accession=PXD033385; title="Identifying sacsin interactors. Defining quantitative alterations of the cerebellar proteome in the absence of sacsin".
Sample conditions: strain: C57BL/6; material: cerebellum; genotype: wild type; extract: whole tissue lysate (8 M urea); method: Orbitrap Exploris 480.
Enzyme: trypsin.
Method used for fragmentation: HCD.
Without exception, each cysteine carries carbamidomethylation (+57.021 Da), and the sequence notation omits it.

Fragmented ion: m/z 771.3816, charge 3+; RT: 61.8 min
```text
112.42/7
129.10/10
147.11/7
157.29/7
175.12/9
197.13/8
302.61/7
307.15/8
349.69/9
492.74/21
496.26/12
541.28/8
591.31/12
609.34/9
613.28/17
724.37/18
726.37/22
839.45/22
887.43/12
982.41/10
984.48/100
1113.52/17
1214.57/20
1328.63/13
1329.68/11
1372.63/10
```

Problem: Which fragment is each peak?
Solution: 984.48 y8, 839.45 b7, 726.37 b6, 492.74 y8++, 1214.57 y10, 724.37 y6, 613.28 b5, 1113.52 y9, 591.31 b11-H2O++, 496.26 y4, 887.43 y7, 1372.63 y12, 609.34 y5, 175.12 y1, 307.15 b5++, 541.28 b10-NH3++

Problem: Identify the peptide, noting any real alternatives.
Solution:
1) PRMNNILTSATEPYDLSFSR | almost certain, 99%

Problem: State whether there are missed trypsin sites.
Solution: Missed sites: 1, after R2.

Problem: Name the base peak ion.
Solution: mz=984.48; ion=y8; description=the last 8 residues (PYDLSFSR), charge 1+